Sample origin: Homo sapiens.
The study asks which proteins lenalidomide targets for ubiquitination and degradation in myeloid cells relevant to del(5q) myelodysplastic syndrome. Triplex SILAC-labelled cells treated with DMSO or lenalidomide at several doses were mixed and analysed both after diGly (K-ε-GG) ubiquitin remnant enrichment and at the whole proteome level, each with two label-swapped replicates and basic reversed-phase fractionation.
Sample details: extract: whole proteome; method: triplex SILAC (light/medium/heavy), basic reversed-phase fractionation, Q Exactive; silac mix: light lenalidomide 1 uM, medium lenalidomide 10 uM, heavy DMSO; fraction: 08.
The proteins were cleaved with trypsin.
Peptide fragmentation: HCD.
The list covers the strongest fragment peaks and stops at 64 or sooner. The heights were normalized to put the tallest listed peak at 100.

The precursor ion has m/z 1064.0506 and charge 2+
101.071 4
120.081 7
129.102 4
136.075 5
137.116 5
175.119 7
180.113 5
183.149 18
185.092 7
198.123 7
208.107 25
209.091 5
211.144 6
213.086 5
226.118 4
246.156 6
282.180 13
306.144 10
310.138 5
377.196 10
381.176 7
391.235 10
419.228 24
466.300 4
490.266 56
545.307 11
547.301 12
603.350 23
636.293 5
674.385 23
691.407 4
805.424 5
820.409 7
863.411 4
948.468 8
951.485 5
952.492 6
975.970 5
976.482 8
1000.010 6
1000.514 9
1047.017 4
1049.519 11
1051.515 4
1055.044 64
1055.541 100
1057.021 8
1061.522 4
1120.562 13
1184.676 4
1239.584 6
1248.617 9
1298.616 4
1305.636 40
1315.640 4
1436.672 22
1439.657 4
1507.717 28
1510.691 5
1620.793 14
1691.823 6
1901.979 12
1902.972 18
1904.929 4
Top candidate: QPPLALAMGQATQC[Carbamidomethyl]LGLMAR (high)
Mods: carbamidomethylation on C14; Monoisotopic mass: 2126.0799 Da; Share of listed intensity explained: 81%; Protein match: Ran-binding protein 9 (RANBP9, Q96S59); Order taken from the database: P3-L4, C14-L15, G16-L17
Labelled peaks:
1055.541 → precursor-NH3²⁺
1055.044 → precursor-H2O²⁺
490.266 → b5-NH3
1305.636 → y12
1507.717 → y14
208.107 → b2-H2O
419.228 → b4-NH3
603.350 → b6-NH3
674.385 → b7-NH3
1436.672 → y13
183.149 → int(PL-CO)
1902.972 → y18 M+1
1620.793 → y15
1120.562 → y10
282.180 → int(PLA)
1901.979 → y18
547.301 → y5
1049.519 → y9
377.196 → y3
306.144 → b3-NH3
1000.514 → y19²⁺ M+1
1248.617 → y11
948.468 → y8
175.119 → y1
820.409 → y7
198.123 → a2
1691.823 → y16
1000.010 → y19²⁺
211.144 → int(PL)
246.156 → y2
805.424 → b8-NH3
209.091 → b2-NH3
951.485 → y18²⁺
226.118 → b2
466.300 → int(PLALA)
691.407 → b7
101.071 → a1